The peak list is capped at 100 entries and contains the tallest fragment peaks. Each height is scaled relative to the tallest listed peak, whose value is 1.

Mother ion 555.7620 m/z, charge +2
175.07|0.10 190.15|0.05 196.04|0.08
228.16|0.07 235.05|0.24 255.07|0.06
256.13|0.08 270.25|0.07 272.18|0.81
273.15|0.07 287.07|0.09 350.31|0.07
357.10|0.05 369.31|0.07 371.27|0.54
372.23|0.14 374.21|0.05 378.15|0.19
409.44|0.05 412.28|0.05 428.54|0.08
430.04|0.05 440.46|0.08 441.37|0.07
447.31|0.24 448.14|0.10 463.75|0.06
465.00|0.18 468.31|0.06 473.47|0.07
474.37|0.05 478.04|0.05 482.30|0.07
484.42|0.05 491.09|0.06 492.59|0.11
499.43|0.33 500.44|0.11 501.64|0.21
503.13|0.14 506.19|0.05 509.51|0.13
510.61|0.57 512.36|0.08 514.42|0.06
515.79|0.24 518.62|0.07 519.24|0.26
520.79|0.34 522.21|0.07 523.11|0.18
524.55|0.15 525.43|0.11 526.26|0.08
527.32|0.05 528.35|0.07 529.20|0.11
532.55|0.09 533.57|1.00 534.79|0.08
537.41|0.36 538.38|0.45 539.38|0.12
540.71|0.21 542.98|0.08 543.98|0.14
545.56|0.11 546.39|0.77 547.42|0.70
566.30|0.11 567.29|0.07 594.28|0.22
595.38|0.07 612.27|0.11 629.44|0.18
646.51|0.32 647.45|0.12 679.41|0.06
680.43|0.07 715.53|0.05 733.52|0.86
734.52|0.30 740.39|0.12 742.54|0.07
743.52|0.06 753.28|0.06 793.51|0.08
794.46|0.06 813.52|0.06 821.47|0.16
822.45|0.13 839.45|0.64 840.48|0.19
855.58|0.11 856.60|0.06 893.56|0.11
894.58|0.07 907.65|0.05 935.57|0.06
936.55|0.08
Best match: [+57.0215]-C[+57.0215]C[+57.0215]SFKVPR, probable
Chemical formula: C46H75N15O13S2; Theoretical neutral mass: 1109.5110 Da; Error: -1.4 ppm; Share of listed intensity explained: 37%; Backbone bonds with an ion: 7 of 7; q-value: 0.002; Protein match: Protrudin (Zfyve27, Q3TXX3); Position in protein: 381-388; Observed mass: 1109.509 Da; Residues the ladder does not order: none
Peak identities:
ion	m/z
y6	733.52
y2	272.18
b6	839.45
y3	371.27
y4	499.43
y5	646.51
y6 iso1	734.52
y7++ or b3-H2O	447.31
b4-H2O	594.28
b2	378.15
b6 iso1	840.48
y5-NH3	629.44
b6-H2O	821.47
y3 iso1	372.23
b5	740.39
y5 iso1	647.45
y7	893.56
y4 iso1	500.44
b4	612.27
y1	175.07
b7	936.55
y7 iso1	894.58
b4-H2O iso1	595.38
a1	190.15
y6-H2O	715.53

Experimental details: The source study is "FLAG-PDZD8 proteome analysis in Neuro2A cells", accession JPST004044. Source species: Mus musculus. Sample details: strain: Neuro2A; material: cells; extract: FLAG immunoprecipitate. Digested with trypsin. Acquired on LTQ Orbitrap. Fragment masses are of low resolution, good to about 0.5 m/z.